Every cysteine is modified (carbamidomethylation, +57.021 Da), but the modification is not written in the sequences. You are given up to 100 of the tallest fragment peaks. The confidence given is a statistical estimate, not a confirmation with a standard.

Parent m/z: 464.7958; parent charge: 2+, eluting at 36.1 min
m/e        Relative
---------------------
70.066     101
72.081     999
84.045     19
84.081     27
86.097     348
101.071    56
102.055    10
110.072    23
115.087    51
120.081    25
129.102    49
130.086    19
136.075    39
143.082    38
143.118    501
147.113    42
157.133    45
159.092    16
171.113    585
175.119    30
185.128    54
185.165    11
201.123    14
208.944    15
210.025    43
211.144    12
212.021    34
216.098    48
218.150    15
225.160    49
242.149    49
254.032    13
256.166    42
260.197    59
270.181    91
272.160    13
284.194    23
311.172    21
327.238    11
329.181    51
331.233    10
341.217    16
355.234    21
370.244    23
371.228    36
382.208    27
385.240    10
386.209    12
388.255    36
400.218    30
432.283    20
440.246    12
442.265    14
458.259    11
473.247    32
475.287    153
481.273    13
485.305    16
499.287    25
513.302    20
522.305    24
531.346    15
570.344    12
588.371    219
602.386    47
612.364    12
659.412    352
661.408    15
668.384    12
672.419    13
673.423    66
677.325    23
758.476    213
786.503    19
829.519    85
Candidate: VAVALSQLK
How sure: very high
Also possible: none
Mods: none
Chemical formula: C42H77N11O12
Precursor mass error: +1.9 ppm
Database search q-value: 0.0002
Protein match: DsbA oxidoreductase (RAM_34970, A0A9R0P391)
Location: 73-81
Protein's organism: Amycolatopsis mediterranei
Precursor neutral mass: 927.577 Da
Residues the ladder does not order: none
Assignments:
* 72.081 = imm(V)
* 84.045 = imm(Q-NH3)
* 84.081 = imm(K-NH3)
* 86.097 = imm(L/I)
* 101.071 = imm(Q)
* 129.102 = y1-H2O
* 130.086 = y1-NH3
* 143.118 = a2
* 147.113 = y1
* 157.133 = int. AL-CO
* 171.113 = b2
* 185.128 = int. AL
* 201.123 = int. LS
* 216.098 = int. SQ
* 242.149 = int. QL
* 260.197 = y2
* 270.181 = b3
* 272.160 = int. ALS
* 311.172 = int. LSQ-H2O
* 329.181 = int. LSQ
* 341.217 = b4
* 355.234 = int. AVAL
* 370.244 = y3-H2O
* 371.228 = y3-NH3
* 388.255 = y3
* 400.218 = int. ALSQ
* 442.265 = int. LSQL
* 458.259 = y4-NH3
* 475.287 = y4
* 588.371 = y5
* 659.412 = y6
* 758.476 = y7
* 829.519 = y8
Apparently also in the isolation window: AALAAVTLAK (2+, m/z 464.79): b2 143.082, y2 218.150, b3 256.166, y3 331.233, y4 432.283, y5 531.346, y6 602.386, y7 673.423, y8 786.503

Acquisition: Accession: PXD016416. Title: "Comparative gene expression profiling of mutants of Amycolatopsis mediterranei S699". Origin (species): Amycolatopsis mediterranei S699. Recorded for this sample: material: cells. The sample was digested using trypsin. Analysis was carried out on Q Exactive.